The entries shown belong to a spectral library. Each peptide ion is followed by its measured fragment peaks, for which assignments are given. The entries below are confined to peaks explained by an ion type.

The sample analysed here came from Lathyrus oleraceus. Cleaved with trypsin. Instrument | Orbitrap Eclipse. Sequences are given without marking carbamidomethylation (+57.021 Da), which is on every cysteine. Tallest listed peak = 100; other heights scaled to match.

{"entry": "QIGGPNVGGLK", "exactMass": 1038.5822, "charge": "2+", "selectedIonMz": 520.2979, "peakList": {"84.080": [12, "imm. K-NH3"], "86.096": [31, "imm. L/I"], "129.102": [20, "y(1)-H2O"], "130.086": [15, "y(1)-NH3"], "147.113": [24, "y(1)"], "214.155": [41, "a(2)"], "225.124": [17, "b(2)-NH3"], "342.706": [42, "y(7) 2+"], "374.240": [37, "y(4)"], "473.309": [14, "y(5)"], "511.293": [93, "precursor-H2O 2+"], "587.350": [12, "y(6)"], "684.404": [30, "y(7)"], "741.423": [15, "y(8)"], "798.447": [100, "y(9)"]}}
Reliability: very high, 99%

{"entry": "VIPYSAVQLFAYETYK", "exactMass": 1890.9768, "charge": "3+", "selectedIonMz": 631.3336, "peakList": {"120.081": [63, "imm. F"], "129.102": [10, "y(1)-H2O"], "136.076": [27, "imm. Y"], "147.113": [10, "y(1)"], "185.165": [84, "a(2)"], "213.160": [19, "b(2)"], "233.129": [37, "internal PY-CO"], "261.124": [19, "internal PY"], "310.176": [14, "y(2)"], "330.145": [10, "internal PYS-H2O"], "348.156": [26, "internal PYS"], "411.224": [26, "y(3)"], "419.193": [45, "internal PYSA"], "518.262": [52, "internal PYSAV"], "522.256": [8, "y(4)-H2O"], "540.267": [19, "y(4)"], "646.320": [51, "internal PYSAVQ"], "703.330": [64, "y(5)"], "774.367": [93, "y(6)"], "840.420": [8, "y(14) 2+"], "921.434": [100, "y(7)"], "1034.517": [49, "y(8)"], "1145.550": [9, "y(9)-NH3"], "1162.574": [25, "y(9)"], "1261.641": [11, "y(10)"], "1332.679": [9, "y(11)"], "1419.711": [20, "y(12)"]}}
Reliability: very high, 99%

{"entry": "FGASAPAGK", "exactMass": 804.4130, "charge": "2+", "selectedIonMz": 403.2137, "peakList": {"84.081": [3, "imm. K-NH3"], "120.081": [100, "imm. F"], "129.102": [4, "y(1)-H2O"], "130.086": [2, "y(1)-NH3"], "141.102": [3, "internal AP-CO"], "147.113": [3, "y(1)"], "169.097": [3, "internal AP"], "177.102": [12, "a(2)"], "186.124": [3, "y(2)-H2O"], "198.087": [2, "internal GAS-H2O"], "204.134": [13, "y(2)"], "205.097": [20, "b(2)"], "216.098": [2, "internal GAS"], "226.119": [4, "internal PAG"], "275.172": [4, "y(3)"], "276.134": [2, "b(3)"], "354.214": [5, "y(4)-H2O"], "372.224": [53, "y(4)"], "443.262": [7, "y(5)"], "530.293": [10, "y(6)"], "601.330": [9, "y(7)"], "658.352": [21, "y(8)"]}}
Reliability: very high, 99%

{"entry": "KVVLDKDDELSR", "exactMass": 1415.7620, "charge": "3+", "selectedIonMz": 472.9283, "peakList": {"102.055": [16, "imm. E"], "171.149": [58, "internal VV-CO"], "175.119": [47, "y(1)"], "199.144": [25, "internal VV"], "201.123": [22, "internal LS"], "211.144": [17, "b(2)-NH3"], "243.134": [15, "internal EL"], "262.150": [21, "y(2)"], "375.232": [50, "y(3)"], "431.718": [36, "y(7) 2+"], "489.232": [34, "y(8) 2+"], "504.275": [78, "y(4)"], "545.774": [61, "y(9) 2+"], "595.309": [65, "y(10) 2+"], "619.307": [59, "y(5)"], "644.844": [30, "y(11) 2+"], "734.335": [100, "y(6)"], "862.428": [45, "y(7)"], "977.455": [73, "y(8)"], "1090.539": [34, "y(9)"]}}
Reliability: very high, 99%